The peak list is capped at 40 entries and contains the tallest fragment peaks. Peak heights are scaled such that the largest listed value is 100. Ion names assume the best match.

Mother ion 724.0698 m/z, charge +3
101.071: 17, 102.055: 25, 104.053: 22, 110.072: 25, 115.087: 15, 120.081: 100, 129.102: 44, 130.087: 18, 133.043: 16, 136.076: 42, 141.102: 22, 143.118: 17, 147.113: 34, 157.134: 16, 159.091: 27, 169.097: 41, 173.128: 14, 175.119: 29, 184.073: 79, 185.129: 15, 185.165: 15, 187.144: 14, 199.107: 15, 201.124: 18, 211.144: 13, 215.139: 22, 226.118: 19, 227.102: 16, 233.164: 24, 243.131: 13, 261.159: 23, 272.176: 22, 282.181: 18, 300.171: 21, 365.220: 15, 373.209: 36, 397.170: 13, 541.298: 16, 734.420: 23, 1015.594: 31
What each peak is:
147.113  y(1)
365.220  y(3)
734.420  y(7)
1015.594  y(10)
300.171  b(2)
129.102  y(1)-H2O
130.087  y(1)-NH3
201.124  y(2)-NH3
272.176  a(2)
282.181  int(LPA)
101.071  immonium Q
102.055  immonium E
120.081  immonium F
159.091  immonium W
Possible sequences:
* WLLSQPTESLPAIAQAVFAK, probability 90%
Modifications: none
Formula: C102H160N24O28
Monoisotopic mass: 2169.1834 Da
Precursor error: +1.9 ppm
Explained intensity: 41%
Cleavages seen: 5 of 19
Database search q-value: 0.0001
Source protein: Uncharacterized protein (NCU00372, Q7RYT7)
Residues: 39-58
Protein's organism: Neurospora crassa
Measured neutral mass: 2169.188 Da

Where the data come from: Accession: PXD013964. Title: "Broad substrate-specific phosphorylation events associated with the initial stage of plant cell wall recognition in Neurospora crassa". The origin of the sample is Neurospora crassa. Conditions of this sample: strain: FGSC 2489; genotype: wild type; medium: Vogel's salts, pre-grown on 2% sucrose; treatment: glucomannodextrins; dose: 2 mM; time: 2 minute. The digest was prepared with trypsin. Which instrument? Q Exactive.